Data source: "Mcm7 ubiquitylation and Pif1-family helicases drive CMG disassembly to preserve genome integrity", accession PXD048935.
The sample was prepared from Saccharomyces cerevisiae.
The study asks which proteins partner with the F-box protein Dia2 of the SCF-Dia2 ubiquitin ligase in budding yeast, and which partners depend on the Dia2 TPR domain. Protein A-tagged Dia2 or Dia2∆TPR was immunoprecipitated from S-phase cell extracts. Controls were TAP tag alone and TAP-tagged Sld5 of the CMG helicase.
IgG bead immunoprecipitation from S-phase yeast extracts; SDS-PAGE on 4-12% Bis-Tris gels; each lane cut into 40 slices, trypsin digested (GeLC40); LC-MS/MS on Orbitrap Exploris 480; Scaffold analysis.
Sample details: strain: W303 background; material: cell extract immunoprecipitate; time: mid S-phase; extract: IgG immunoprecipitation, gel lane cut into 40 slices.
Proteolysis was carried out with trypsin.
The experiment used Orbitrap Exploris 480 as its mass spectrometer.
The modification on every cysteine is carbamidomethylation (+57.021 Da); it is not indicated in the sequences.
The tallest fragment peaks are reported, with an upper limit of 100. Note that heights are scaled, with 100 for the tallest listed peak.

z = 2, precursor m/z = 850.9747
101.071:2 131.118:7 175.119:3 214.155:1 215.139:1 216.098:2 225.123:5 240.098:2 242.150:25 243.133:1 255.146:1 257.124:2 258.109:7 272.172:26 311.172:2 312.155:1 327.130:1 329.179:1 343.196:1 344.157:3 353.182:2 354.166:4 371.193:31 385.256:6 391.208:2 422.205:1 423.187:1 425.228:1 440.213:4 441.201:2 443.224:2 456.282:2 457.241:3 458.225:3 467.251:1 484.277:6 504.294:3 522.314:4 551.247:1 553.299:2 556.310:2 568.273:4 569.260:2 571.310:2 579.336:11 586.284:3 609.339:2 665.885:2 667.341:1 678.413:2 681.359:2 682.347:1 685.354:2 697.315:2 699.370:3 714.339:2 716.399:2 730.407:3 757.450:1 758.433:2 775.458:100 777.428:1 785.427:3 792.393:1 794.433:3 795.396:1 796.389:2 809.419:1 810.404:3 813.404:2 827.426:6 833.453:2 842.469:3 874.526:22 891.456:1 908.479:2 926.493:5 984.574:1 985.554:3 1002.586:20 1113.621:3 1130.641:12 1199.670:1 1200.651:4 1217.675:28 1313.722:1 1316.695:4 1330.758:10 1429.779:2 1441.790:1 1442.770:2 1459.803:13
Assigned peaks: imm Q at 101.071 | y1 at 175.119 | a2 at 214.155 | EL-CO internal at 215.139 | SQ internal at 216.098 | b2-NH3 at 225.123 | QE-H2O internal at 240.098 | b2 at 242.150 | EL internal at 243.133 | y2-NH3 at 255.146 | QQ internal at 257.124 | QE internal at 258.109 | y2 at 272.172 | LSQ-H2O internal at 311.172 | LSQ internal at 329.179 | a3 at 343.196 | SQQ internal at 344.157 | b3-H2O at 353.182 | b3-NH3 at 354.166 | b3 at 371.193 | y3 at 385.256 | PVGH internal at 391.208 | SQQV internal at 443.224 | a4 at 456.282 | LSQQ internal at 457.241 | QELS internal at 458.225 | b4-NH3 at 467.251 | b4 at 484.277 | PVGHI internal at 504.294 | y4 at 522.314 | b5-H2O at 553.299 | b5 at 571.310 | y5 at 579.336 | y11++ at 609.339 | y12++ at 665.885 | b6-H2O at 681.359 | b6-NH3 at 682.347 | b6 at 699.370 | y13++ at 730.407 | y7-NH3 at 758.433 | y7 at 775.458 | y14-H2O++ at 785.427 | y14++ at 794.433 | b7-H2O at 809.419 | b7-NH3 at 810.404 | b7 at 827.426 | prec-NH3++ at 842.469 | y8 at 874.526 | b8-H2O at 908.479 | b8 at 926.493 | y9-NH3 at 985.554 | y9 at 1002.586 | y10-NH3 at 1113.621 | y10 at 1130.641 | y11-H2O at 1199.670 | y11-NH3 at 1200.651 | y11 at 1217.675 | y12-NH3 at 1313.722 | b12 at 1316.695 | y12 at 1330.758 | b13 at 1429.779 | y13-H2O at 1441.790 | y13-NH3 at 1442.770 | y13 at 1459.803
Potential peptides:
- IQELSQQVPVGHIPR - 0.99
PTMs: none | Monoisotopic mass: 1699.9370 Da | Precursor error: -1.2 ppm | Bond coverage: 13 of 14 | Protein: DNA replication licensing factor MCM7 (MCM7, P38132) | Residues: 315-329 | Species: Saccharomyces cerevisiae | Observed mass: 1699.935 Da